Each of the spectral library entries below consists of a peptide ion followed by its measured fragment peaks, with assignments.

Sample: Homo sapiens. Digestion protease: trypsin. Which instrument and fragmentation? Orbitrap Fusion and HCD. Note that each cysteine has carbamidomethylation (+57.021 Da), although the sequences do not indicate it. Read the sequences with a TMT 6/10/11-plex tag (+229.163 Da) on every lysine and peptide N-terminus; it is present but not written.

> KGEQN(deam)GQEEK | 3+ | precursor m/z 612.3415
#1 173.149 8
#2 175.119 8
#3 175.156 9
#4 188.159 12
#5 226.253 7
#6 226.285 12
#7 230.170 100 (whole tag)
#8 248.180 6
#9 273.212 7
#10 280.219 7
#11 301.207 5
#12 331.174 5
#13 373.251 15
#14 376.275 44 (y1)
#15 387.249 22 (b3 2+)
#16 437.282 10
#17 451.276 10 (b4 2+)
#18 460.289 5
#19 461.240 6
#20 472.799 9
#21 487.316 5 (y2-H2O)
#22 505.319 25 (y2)
#23 508.791 73 (b5 2+)
#24 537.303 10 (b6 2+)
#25 545.813 14
#26 580.325 11
#27 581.357 12
#28 587.335 13
#29 587.826 12
#30 598.791 8
#31 601.329 15 (b7 2+)
#32 606.333 11 (precursor-H2O 3+)
#33 606.670 26 (precursor-NH3 3+)
#34 634.357 23 (y3)
#35 651.856 6
#36 665.853 13 (b8 2+)
#37 730.375 8 (b9 2+)
#38 730.878 11 (b9 2+ 13C)
#39 739.376 6
#40 762.424 12 (y4)
#41 763.414 10
#42 802.414 5 (y5-NH3)
#43 803.428 15
#44 819.443 41 (y5)
#45 830.435 10
#46 830.935 20
#47 838.948 18
#48 839.446 48
#49 839.948 65
#50 859.452 11
#51 934.474 11 (y6)
#52 1016.571 12 (b5)
#53 1045.521 6
#54 1062.527 6 (y7)
#55 1065.541 10
#56 1066.534 16
#57 1067.552 15
#58 1068.535 13
#59 1248.584 8 (y9)
#60 1518.773 5
#61 1520.746 15
#62 1522.757 11
#63 1524.771 9
#64 1526.781 9
ID confidence: very strong